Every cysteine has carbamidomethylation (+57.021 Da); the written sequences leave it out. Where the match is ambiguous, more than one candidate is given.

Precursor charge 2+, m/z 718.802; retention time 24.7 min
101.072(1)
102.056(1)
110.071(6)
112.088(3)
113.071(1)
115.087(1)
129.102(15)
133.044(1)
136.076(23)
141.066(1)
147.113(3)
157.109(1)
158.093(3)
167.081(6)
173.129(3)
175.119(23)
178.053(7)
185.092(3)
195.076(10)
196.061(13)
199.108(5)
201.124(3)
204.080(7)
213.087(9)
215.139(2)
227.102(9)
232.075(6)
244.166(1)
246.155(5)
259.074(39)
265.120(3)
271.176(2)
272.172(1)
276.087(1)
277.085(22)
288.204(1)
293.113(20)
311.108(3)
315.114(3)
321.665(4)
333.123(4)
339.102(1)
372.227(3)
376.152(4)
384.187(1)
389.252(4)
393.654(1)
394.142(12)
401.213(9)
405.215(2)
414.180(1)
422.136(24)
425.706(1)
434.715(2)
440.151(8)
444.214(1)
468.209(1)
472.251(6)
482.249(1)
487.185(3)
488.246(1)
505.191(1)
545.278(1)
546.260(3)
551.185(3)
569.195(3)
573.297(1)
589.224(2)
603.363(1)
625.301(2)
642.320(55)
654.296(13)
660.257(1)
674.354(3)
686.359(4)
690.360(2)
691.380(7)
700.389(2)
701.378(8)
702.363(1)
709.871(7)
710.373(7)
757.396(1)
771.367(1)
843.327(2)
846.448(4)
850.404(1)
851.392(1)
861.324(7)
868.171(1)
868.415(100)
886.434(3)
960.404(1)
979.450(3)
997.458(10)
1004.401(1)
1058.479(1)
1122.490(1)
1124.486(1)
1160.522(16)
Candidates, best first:
1. EM(ox)YEPEPGSPER, probability 0.99
PTMs: oxidation on M2; Theoretical neutral mass: 1435.5926 Da; Matched intensity: 65%; Bond coverage: 8 of 11; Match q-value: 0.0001
Peaks accounted for:
y8: 868.415
y6: 642.320
b2-H2O: 259.074
b3-H2O: 422.136
y1: 175.119
imm Y: 136.076
b2: 277.085
int YE: 293.113
y10: 1160.522
y9: 997.458
y3: 401.213
int EP: 227.102
b2-CH4SO: 213.087
b3: 440.151
int SP-H2O: 167.081
int EP-CO: 199.108
y6++: 321.665
b3-CH4SO: 376.152
int YE-CO: 265.120
b4-H2O: 551.185
y9-H2O: 979.450
int SP: 185.092
imm R-NH3: 112.088
b4: 569.195
int M(ox)Y: 311.108
y1-NH3: 158.093
y6-NH3: 625.301
y8++: 434.715
int PEPGS: 468.209
a1: 102.056
y8-H2O: 850.404
y8-NH3: 851.392
y1-H2O: 157.109
y7: 771.367
y3-NH3: 384.187
y8-H2O++: 425.706
y4: 488.246
b4-CH4SO: 505.191
Likely co-fragmented peptide: HCYAGAGSGVAGDEM(ox)TTPEAR [z=3] - y2 246.155, y4 472.251, y5 573.297, b6 660.257, b10 960.404

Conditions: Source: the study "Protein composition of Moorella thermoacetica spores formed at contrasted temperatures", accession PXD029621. Taxonomy: Moorella thermoacetica ATCC 39073. Sample conditions: strain: ATCC 39073; material: spores; treatment: sporulation at 55 °C; medium: meat liver agar; extract: total spore protein extract. The proteins were cleaved with trypsin. The peptide ions were fragmented by HCD; the mass spectrometer was Exactive Plus.